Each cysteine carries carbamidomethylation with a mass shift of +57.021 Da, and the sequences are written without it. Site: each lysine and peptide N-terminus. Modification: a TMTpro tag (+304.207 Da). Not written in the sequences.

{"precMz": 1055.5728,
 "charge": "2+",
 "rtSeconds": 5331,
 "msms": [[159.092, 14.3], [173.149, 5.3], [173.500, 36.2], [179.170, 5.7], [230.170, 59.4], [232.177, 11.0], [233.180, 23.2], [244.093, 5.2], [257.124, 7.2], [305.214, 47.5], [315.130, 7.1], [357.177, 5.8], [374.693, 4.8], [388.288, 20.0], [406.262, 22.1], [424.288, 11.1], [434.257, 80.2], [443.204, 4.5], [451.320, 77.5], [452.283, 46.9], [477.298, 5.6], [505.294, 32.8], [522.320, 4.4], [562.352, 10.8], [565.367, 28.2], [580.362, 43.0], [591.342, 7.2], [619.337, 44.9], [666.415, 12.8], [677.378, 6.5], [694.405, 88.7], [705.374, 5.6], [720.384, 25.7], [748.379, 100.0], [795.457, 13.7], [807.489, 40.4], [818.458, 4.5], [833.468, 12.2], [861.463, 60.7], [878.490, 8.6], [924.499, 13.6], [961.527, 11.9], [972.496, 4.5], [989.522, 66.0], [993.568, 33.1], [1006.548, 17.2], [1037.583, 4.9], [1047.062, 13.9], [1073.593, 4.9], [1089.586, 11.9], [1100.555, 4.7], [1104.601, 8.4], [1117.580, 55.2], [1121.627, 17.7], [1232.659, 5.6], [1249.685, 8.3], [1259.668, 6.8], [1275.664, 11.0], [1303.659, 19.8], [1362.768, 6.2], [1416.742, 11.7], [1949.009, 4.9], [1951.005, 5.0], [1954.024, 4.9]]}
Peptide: EANELQQWINEK [near certain, 99%]
Mods: only the fixed ones
Bond coverage: 11 of 11
Neutral mass: 2109.131 Da
Annotated peaks: 451.320: y1, 580.362: y2, 694.405: y3, 807.489: y4, 993.568: y5, 1121.627: y6, 1249.685: y7, 1362.768: y8, 434.257: b1, 505.294: b2, 619.337: b3, 748.379: b4, 861.463: b5, 989.522: b6, 1117.580: b7, 1303.659: b8, 1416.742: b9, 562.352: y2-18, 677.378: y3-17, 1104.601: y6-17, 1232.659: y7-17, 972.496: b6-17, 1100.555: b7-17, 406.262: a1, 477.298: a2, 591.342: a3, 720.384: a4, 833.468: a5, 961.527: a6, 1089.586: a7, 1275.664: a8, 1047.062: prec-17^2, 244.093: internal-NE, 257.124: internal-QQ, 315.130: internal-ANE, 357.177: internal-NEL, 443.204: internal-QQW, 159.092: immonium W, 305.214: tag ion

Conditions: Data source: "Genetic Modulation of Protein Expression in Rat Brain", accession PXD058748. The sample is from Rattus norvegicus. The sample: material: whole brain. Protease for the digest: trypsin. Measured on Orbitrap Fusion (HCD).